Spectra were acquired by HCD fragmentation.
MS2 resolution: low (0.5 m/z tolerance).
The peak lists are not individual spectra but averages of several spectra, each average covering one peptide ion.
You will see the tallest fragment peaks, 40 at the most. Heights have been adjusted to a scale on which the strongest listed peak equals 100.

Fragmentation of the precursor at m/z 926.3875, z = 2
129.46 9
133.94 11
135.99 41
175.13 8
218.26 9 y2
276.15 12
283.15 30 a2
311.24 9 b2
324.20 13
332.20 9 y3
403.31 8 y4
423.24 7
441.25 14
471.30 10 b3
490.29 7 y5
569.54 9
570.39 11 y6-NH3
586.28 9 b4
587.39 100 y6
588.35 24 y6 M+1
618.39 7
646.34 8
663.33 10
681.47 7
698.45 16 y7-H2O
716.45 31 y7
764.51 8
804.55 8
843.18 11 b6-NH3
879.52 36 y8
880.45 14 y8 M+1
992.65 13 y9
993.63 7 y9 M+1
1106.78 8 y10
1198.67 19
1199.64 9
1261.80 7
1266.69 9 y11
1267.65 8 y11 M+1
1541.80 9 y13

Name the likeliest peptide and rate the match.
YFC(+57.02)DC(+57.02)NLYEPSANAK 99%

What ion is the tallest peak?
m/z: 587.39 | Ion: y6 | Description: the last 6 residues (PSANAK), charge 1+